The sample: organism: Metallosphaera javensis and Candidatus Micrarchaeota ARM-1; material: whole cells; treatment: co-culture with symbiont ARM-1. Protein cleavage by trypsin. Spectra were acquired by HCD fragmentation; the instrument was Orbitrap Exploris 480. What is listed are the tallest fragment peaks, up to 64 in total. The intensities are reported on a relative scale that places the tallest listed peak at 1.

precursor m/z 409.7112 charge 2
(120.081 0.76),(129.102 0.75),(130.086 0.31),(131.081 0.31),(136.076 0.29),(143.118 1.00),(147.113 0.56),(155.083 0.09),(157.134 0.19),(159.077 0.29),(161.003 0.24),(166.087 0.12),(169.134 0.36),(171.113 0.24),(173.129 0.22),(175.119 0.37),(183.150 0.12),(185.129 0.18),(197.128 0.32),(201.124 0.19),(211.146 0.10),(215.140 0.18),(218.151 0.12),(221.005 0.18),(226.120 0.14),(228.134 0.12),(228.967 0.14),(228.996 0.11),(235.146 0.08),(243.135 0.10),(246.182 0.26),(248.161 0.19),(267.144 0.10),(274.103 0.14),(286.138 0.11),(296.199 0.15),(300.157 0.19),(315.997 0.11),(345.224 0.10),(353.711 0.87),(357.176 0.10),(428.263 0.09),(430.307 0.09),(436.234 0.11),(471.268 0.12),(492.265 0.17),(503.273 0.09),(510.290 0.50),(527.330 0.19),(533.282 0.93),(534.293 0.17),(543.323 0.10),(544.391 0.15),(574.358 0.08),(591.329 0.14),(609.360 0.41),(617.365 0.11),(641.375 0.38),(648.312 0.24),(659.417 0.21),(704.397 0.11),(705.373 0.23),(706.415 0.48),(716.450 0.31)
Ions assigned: 120.081 = F immonium | 143.118 = a2 | 171.113 = b2 | 175.119 = y1 | 267.144 = y4(2+) | 286.138 = b3 | 436.234 = y3 | 533.282 = y4 | 648.312 = y5
Best match: GIDPNFR (70%)
Precursor neutral mass: 817.408 Da